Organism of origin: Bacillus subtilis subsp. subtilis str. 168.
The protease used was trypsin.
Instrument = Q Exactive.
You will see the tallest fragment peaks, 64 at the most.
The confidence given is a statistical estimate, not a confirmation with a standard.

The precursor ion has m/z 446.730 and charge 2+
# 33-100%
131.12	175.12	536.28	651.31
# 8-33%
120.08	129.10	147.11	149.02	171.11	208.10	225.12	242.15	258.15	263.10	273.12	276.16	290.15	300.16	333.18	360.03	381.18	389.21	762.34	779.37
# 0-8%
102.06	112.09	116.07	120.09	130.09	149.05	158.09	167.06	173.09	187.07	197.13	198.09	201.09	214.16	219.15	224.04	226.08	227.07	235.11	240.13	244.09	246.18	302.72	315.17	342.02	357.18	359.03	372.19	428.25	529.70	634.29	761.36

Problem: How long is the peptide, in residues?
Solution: The peptide has 7 residues.

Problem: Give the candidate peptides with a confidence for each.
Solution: LQDFVDR [99%]

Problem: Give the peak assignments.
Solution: imm(R-NH3) = 112.09, imm(F) = 120.08, y1-NH3 = 158.09, y1 = 175.12, a2 = 214.16, b2-NH3 = 225.12, internal DF-CO = 235.11, b2 = 242.15, internal QD = 244.09, internal DF = 263.10, y2-NH3 = 273.12, y2 = 290.15, b3 = 357.18, y3-NH3 = 372.19, y6-H2O^2 = 381.18, y3 = 389.21, y4 = 536.28, y5 = 651.31, y6-H2O = 761.36, y6-NH3 = 762.34, y6 = 779.37

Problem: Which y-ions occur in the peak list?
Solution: y1, y2, y3, y4, y5 and y6.